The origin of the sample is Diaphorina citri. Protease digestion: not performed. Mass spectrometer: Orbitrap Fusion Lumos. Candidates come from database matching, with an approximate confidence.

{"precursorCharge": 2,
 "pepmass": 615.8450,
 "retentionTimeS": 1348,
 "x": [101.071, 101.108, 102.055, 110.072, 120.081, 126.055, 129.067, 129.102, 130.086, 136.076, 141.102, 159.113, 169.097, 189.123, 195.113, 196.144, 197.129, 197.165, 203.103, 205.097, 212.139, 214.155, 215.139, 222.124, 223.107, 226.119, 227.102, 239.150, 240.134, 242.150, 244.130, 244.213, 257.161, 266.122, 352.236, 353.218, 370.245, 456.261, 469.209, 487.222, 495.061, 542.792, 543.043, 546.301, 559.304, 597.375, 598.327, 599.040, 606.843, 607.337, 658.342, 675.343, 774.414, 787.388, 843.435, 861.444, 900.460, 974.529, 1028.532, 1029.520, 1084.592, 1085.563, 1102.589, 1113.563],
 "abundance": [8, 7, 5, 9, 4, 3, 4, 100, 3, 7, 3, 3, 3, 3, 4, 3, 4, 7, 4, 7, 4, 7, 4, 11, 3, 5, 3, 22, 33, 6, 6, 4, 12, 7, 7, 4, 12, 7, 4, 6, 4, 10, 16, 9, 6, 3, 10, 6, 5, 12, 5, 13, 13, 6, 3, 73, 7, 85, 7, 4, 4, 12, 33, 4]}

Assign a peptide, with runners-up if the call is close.
KQISVERSGGGL [very high]

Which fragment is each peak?
101.071 -> Q immonium, 101.108 -> a(1), 102.055 -> E immonium, 189.123 -> y(2), 214.155 -> internal QI-CO, 239.150 -> b(2)-H2O, 240.134 -> b(2)-NH3, 242.150 -> internal QI, 257.161 -> b(2), 352.236 -> b(3)-H2O, 353.218 -> b(3)-NH3, 370.245 -> b(3), 542.792 -> y(11)-H2O++, 546.301 -> y(6), 606.843 -> parent-H2O++, 607.337 -> parent-NH3++, 675.343 -> y(7), 774.414 -> y(8), 843.435 -> y(9)-H2O, 861.444 -> y(9), 974.529 -> y(10), 1085.563 -> y(11)-NH3, 1102.589 -> y(11)

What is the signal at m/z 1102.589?
m/z 1102.589 represents y(11), namely the last 11 residues (QISVERSGGGL), charge 1+.

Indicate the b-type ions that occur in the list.
b2 and b3.

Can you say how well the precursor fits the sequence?
Calc. m/z 615.8437, error +2.1 ppm.